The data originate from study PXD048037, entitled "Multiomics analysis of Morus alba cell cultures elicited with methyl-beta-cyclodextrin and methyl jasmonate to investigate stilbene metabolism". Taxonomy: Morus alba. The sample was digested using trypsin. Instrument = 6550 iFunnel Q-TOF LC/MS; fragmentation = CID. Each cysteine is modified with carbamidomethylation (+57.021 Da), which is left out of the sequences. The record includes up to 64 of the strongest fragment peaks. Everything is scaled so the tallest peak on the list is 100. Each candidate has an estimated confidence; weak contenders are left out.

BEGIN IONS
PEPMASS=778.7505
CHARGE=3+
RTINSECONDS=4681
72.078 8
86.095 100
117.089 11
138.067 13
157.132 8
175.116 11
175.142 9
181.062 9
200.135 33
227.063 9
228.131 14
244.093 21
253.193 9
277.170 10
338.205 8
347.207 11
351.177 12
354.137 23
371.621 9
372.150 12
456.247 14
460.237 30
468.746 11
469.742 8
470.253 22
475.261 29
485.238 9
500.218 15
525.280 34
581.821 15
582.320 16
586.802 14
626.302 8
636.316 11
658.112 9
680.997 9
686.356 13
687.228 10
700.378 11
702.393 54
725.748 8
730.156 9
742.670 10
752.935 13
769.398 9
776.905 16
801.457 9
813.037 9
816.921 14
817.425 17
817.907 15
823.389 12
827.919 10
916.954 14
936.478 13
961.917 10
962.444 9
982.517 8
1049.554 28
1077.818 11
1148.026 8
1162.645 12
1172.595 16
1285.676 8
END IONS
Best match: HTDPGTITLLLQDQVGGLQATR (confidence 90%)
PTMs: none
Calculated mass: 2333.2339 Da
Precursor mass error: -1.8 ppm
Matched intensity: 53%
Cleavages seen: 10 of 21
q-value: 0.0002
Order not shown by the fragments: H1-D3, P4-T8, Q12-Q14, G16-L18, A20-T21
Peak assignments:
L/I immonium 86.095
y7 702.393
b10++ 525.280
y4 475.261
b10 1049.554
b3 354.137
int(QD) 244.093
b15++ 13C 817.425
b11++ 13C 582.320
y11 1172.595
b11++ 581.821
y9-H2O++ 456.247
b15++ 816.921
int(QV) 228.131
y11++ 586.802
b9 936.478
int(QDQ) 372.150
b8 823.389
b11 1162.645
y1 175.116
y3 347.207
b9++ 468.746
y8 801.457
y12 1285.676
V immonium 72.078